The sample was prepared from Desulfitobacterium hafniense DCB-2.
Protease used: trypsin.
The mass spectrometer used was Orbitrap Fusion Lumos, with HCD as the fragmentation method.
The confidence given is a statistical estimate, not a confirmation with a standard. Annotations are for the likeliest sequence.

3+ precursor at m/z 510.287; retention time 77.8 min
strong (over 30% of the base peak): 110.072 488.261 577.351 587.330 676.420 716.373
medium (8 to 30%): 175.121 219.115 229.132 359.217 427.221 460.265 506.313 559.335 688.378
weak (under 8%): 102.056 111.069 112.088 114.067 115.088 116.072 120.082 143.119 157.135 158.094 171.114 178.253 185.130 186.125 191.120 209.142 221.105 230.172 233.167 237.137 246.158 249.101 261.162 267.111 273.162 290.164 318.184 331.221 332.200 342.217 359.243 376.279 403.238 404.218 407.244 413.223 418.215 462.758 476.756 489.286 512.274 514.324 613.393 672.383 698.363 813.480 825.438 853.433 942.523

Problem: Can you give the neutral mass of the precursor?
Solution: Using (m/z − 1.00728) × 3, the mass is 1527.839 Da.

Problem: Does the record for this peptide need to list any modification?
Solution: Yes, it carries a TMT 6/10/11-plex tag on the N-terminus.

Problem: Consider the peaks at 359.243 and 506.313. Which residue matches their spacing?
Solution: For a gap of 147.070, the match is phenylalanine (F), with residue mass 147.068.

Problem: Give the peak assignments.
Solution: imm. E = 102.06, imm. H = 110.07, imm. R-17 = 112.09, imm. F = 120.08, int(VA-28) = 143.12, int(LA-28) = 157.14, y1-17 = 158.09, int(VA) = 171.11, y1 = 175.12, int(LA) = 185.13, int(AF-28) = 191.12, int(HV-28) = 209.14, int(AF) = 219.12, y2-17 = 229.13, tag ion = 230.17, int(FL-28) = 233.17, int(HV) = 237.14, y2 = 246.16, int(EH-18) = 249.10, int(FL) = 261.16, int(EH) = 267.11, int(VAF) = 318.18, a1 = 331.22, int(AFL) = 332.20, y3-17 = 342.22, b1 = 359.22, y3 = 359.24, int(AFLA) = 403.24, y7^2 = 407.24, b5-18^2 = 418.22, b5^2 = 427.22, a2 = 460.27, y8-18^2 = 462.76, b6^2 = 476.76, b2 = 488.26, y4-17 = 489.29, y4 = 506.31, b7^2 = 512.27, a3 = 559.34, y5 = 577.35, b3 = 587.33, y6 = 676.42, a4 = 688.38, b4-18 = 698.36, b4 = 716.37, y7 = 813.48, a5 = 825.44, b5 = 853.43, y8 = 942.52

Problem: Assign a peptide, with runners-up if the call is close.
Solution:
* [TMT6plex]-EEVEHVAFLAR (near certain, 99%)

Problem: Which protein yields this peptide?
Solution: Aspartyl/glutamyl-tRNA(Asn/Gln) amidotransferase subunit C (gatC, B8FP45), residues 6 to 16.

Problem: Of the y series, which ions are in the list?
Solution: y1, y2, y3, y4, y5, y6, y7 and y8.

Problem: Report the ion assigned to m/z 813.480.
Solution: The ion observed at m/z 813.480 is y7. It represents the last 7 residues (HVAFLAR), charge 1+.